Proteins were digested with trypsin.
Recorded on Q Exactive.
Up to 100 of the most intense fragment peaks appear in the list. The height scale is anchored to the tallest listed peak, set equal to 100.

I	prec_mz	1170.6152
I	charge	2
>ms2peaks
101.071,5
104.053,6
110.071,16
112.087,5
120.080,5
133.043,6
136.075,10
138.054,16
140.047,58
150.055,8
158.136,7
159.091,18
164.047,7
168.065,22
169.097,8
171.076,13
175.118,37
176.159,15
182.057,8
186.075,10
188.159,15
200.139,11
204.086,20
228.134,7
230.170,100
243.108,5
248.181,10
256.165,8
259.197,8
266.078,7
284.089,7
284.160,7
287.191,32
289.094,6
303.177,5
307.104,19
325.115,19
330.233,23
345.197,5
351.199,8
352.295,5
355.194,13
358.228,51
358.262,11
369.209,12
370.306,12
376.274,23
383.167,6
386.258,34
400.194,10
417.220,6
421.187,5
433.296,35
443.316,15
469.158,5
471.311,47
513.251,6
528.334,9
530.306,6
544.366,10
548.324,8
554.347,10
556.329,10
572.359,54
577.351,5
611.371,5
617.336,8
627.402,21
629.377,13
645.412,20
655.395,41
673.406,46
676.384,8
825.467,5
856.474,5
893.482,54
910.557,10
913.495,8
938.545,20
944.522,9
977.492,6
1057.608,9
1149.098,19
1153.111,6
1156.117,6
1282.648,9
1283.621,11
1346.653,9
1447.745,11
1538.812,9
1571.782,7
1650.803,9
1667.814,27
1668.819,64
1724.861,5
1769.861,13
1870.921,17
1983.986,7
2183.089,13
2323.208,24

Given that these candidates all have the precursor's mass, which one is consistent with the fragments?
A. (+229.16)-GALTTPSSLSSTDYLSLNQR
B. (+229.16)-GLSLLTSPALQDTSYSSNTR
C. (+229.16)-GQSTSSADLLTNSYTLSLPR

Option: A; peptide: (+229.16)-GALTTPSSLSSTDYLSLNQR.

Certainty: confident, 99%
Ion assignments: imm Q at 101.071 | imm R-NH3 at 112.087 | imm Y at 136.075 | y1 at 175.118 | intact tag at 230.170 | a1 at 259.197 | b1 at 287.191 | y2 at 303.177 | a2 at 330.233 | b2 at 358.228 | y3-NH3 at 400.194 | y3 at 417.220 | a3 at 443.316 | b3 at 471.311 | y4 at 530.306 | a4 at 544.366 | b4-H2O at 554.347 | b4 at 572.359 | y5 at 617.336 | a5 at 645.412 | b5-H2O at 655.395 | b5 at 673.406 | y7 at 893.482 | b8 at 944.522 | b9 at 1057.608 | y11 at 1283.621 | b13 at 1447.745 | y15-NH3 at 1650.803 | y15 at 1667.814